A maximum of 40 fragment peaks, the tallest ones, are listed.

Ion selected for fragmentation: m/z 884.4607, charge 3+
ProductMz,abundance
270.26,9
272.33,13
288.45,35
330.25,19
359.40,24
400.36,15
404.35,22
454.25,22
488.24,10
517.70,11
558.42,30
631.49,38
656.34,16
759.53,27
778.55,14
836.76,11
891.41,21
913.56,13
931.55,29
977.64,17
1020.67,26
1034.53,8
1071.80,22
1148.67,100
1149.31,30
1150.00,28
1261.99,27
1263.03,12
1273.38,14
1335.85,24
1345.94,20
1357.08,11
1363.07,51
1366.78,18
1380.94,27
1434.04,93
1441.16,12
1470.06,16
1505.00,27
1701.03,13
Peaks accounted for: 270.26: y2-H2O | 288.45: y2 | 359.40: y3 | 488.24: y4 | 631.49: b8++ | 759.53: y6-H2O | 836.76: a4 | 977.64: b5 | 1034.53: b6 | 1148.67: b7 | 1261.99: b8 | 1263.03: b8 iso1 | 1345.94: b9-NH3 | 1363.07: b9 | 1434.04: b10 | 1505.00: b11
Call: [+304.2054]-LEW[+31.9898]VLGNITAAQELC[+57.0215]EEALR - probable
PTMs: an iTRAQ 8-plex tag on the N-terminus, dioxidation on W3 and carbamidomethylation on C15
Elemental formula: C108[13C]7H187N30[15N]O38S
Theoretical neutral mass: 2650.3579 Da
Bonds covered: 10 of 19
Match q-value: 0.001
Neutral mass: 2650.360 Da
Order not fixed by the main ion series: L1-L5, Q12-E16, L19-R20

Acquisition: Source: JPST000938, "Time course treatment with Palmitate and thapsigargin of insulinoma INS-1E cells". Source organism: Rattus rattus. Sample conditions: material: INS-1E insulinoma cells; strain: INS-1E. The protease here was trypsin. Spectra from LTQ Orbitrap Velos, fragmentation method CID. Fragment masses are of low resolution, good to about 0.5 m/z.